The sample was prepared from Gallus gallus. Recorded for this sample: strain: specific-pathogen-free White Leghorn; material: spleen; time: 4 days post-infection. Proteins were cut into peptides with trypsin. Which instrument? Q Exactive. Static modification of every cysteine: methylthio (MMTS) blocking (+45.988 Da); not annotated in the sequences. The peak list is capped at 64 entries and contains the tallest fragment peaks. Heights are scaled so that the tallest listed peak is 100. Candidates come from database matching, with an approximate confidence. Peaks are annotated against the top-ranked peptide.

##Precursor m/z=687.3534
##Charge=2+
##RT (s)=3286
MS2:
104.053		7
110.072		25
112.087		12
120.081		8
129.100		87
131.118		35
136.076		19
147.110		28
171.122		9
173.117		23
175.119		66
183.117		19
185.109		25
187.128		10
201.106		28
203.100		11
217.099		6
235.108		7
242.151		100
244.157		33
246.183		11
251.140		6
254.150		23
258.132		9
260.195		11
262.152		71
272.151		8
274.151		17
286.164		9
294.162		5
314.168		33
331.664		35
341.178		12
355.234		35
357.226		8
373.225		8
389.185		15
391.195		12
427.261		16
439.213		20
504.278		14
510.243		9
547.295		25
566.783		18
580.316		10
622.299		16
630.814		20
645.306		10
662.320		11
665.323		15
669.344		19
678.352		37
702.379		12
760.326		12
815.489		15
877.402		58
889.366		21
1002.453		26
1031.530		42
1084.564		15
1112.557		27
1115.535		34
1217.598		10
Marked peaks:
y1 +R 175.119
y2 +S 262.152
y3 +E 391.195
y4 +R 547.295
y5 +D 662.320
y5^2 331.664
y8^2 +LED 510.243
y9^2 +L 566.783
y10^2 +Q 630.814
b2 +LQ 242.151
b3 +L 355.234
b9 1112.557
y6-NH3 760.326
y7-NH3 889.366
y8-NH3 1002.453
y9-NH3 1115.535
y10-NH3^2 622.299
a9 1084.564
p-H2O^2 678.352
immonium R-NH3 112.087
Assignment: LQLLEDDRESR
P(correct): 99%
Molecular formula: C56H96N18O22 | Calculated monoisotopic mass: 1372.6947 Da | Precursor error: -1.8 ppm | Explained intensity: 43% | Species: Gallus gallus | Residues whose order the peaks leave open: L4-D6